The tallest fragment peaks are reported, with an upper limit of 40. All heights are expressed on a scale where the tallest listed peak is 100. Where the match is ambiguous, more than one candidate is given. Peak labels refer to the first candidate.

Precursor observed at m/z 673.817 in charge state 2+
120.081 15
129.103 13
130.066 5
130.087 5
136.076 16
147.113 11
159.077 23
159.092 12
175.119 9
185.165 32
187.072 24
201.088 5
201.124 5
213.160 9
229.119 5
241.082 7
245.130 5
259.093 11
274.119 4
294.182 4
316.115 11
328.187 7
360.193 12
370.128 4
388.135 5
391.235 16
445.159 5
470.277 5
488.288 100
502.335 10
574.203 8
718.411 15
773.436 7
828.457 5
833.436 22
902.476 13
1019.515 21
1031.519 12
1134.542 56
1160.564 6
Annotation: 147.11 -> y1 +K; 294.18 -> y2 +F; 391.24 -> y3 +P; 488.29 -> y4 +P; 773.44 -> y6 +VW; 902.48 -> y7 +E; 1031.52 -> y8 +E; 1160.56 -> y9 +E; 187.07 -> b2 +DA; 316.12 -> b3 +E; 445.16 -> b4 +E; 574.20 -> b5 +E; 129.10 -> y1-H2O; 130.09 -> y1-NH3; 470.28 -> y4-H2O; 159.08 -> a2; 201.09 -> internal AE; 201.12 -> internal EV-CO; 229.12 -> internal EV; 241.08 -> internal EE-H2O; 245.13 -> internal PF; 259.09 -> internal EE; 370.13 -> internal EEE-H2O; 388.14 -> internal EEE; 120.08 -> Imm-F; 159.09 -> Imm-W
Leading candidate: DAEEEVWPPFK
Reliability: 99%
Close rivals: none
Modified residues: none
Backbone bonds with an ion: 8 of 10
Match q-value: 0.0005
Order not shown by the fragments: D1-A2, V6-W7

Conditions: Metaproteomic survey of the coral holobiont in nine reef-building coral species sampled as apparently healthy colonies or colonies with Stony Coral Tissue Loss Disease (SCTLD), to find molecular traits of disease progression shared across species. The runs here cover six species. Experimental condition: organism: Pseudodiploria clivosa; material: coral nubbin (tissue with skeleton). The protein sample was treated with trypsin for digestion. Instrument: Orbitrap Fusion Lumos.